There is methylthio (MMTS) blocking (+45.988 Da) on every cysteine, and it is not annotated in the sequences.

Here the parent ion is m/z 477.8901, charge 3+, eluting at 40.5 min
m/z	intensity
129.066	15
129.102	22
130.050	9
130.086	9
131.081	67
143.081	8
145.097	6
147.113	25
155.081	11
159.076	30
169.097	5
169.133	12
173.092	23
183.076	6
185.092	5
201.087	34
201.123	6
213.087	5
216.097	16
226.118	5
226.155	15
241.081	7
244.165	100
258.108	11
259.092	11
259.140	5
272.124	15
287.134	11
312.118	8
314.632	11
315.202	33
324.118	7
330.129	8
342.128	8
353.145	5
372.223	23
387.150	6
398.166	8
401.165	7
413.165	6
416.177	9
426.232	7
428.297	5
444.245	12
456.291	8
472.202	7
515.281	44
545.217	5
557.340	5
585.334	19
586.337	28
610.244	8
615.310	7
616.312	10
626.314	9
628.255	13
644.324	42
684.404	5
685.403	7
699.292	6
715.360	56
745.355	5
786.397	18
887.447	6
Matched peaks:
y2 244.165
a2 131.081
y7 715.360
y5 515.281
y6 644.324
int(AE) 201.087
y3 315.202
b2 159.076
y1 147.113
int(TA) 173.092
y1-H2O 129.102
y8 786.397
b3 216.097
int(AAE) 272.124
y2-H2O 226.155
int(AG) 129.066
b7-H2O 628.255
y4 444.245
int(EE) 259.092
int(TA-H2O) 155.081
int(GAE) 258.108
b4 287.134
y6-H2O 626.314
b5 416.177
y1-NH3 130.086
int(AEE-H2O) 312.118
b5-H2O 398.166
int(AEE) 330.129
int(AA) 143.081
int(EE-H2O) 241.081
y4-H2O 426.232
int(AEAE) 401.165
int(TA-CO) 145.097
b8-H2O 699.292
y9 887.447
int(GAEE) 387.150
int(AE-H2O) 183.076
b6 545.217
a4 259.140
int(AP) 169.097
Putative peptide: SAGAEETAAEAEAPK - very high
Modified residues: none
Formula: C58H94N16O26
Share of listed intensity explained: 78%
Cleavages seen: 13 of 14
Order not shown by the fragments: S1-A2
Probable co-eluting peptide: RISVEVEGGEPGAK, charge 3, m/z 476.59; its peaks: y4 372.223, b4 456.291, b5 585.334, y7 615.310, b6 684.404

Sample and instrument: The sample under study is from Marchantia polymorpha. Digested with trypsin. Spectra from Orbitrap Exploris 480, fragmentation method HCD.